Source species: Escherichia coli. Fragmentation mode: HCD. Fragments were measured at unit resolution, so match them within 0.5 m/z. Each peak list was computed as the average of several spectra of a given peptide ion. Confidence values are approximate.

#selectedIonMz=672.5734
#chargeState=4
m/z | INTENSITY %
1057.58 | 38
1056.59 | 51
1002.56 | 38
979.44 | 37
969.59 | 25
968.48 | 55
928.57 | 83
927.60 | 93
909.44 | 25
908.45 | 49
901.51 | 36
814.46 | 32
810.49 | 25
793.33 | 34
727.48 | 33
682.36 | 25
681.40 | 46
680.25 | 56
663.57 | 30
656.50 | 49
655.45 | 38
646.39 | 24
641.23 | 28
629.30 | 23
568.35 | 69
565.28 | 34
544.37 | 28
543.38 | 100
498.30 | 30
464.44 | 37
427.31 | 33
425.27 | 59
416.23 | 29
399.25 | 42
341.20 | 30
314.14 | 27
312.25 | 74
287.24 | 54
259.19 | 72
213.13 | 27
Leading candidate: VN[+0.9840]PADDIEVINTELALADLDTC[+57.0215]ER - 55% or VNPADDIEVIN[+0.9840]TELALADLDTC[+57.0215]ER - 35%
Same sequence; the site is what is uncertain.
Protein: Ribosome-binding ATPase YchF (ychF, P0ABU2)
Protein positions: 119-142
Species: Escherichia coli
Fragment annotation (top candidate): b3 at 312.25, y5 at 680.25, y7 at 908.45, y8 at 979.44, y4 at 565.28, y6 at 793.33, b5 at 498.30, y7 M+1 at 909.44